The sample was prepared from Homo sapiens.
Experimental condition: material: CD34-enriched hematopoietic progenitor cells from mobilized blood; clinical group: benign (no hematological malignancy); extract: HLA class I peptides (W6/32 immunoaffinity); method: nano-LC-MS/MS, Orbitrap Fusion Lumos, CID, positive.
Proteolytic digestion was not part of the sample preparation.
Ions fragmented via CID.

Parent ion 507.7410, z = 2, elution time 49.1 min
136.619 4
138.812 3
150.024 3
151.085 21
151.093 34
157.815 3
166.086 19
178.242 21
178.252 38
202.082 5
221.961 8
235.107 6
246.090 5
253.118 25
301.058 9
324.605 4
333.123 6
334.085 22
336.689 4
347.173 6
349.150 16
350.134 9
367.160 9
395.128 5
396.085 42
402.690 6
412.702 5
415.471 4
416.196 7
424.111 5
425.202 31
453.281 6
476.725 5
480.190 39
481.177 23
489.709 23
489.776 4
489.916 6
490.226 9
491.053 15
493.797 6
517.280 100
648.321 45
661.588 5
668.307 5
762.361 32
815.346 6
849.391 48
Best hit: KAM(+15.99)GIMNSF
Confidence in the match: 99%
Also possible: none found
Elemental formula: C43H71N11O13S2
Precursor error: +0.0 ppm
Share of listed intensity explained: 59%
Backbone bonds with an ion: 6 of 8
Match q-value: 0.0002
Order not fixed by the main ion series: K1-A2, G4-I5
Marked peaks: b5 at 517.280, b8 at 849.391, b6 at 648.321, y4-H2O at 480.190, b7 at 762.361, b8²⁺ at 425.202, y2 at 253.118, y4-NH3 at 481.177, y1 at 166.086, y3-H2O at 349.150, y3-NH3 at 350.134, y3 at 367.160, b8-H2O²⁺ at 416.196, b3 at 347.173, y7 at 815.346, int. MNS at 333.123, b5-CH4SO at 453.281, y2-H2O at 235.107, int. MN at 246.090, int. NS at 202.082, y6 at 668.307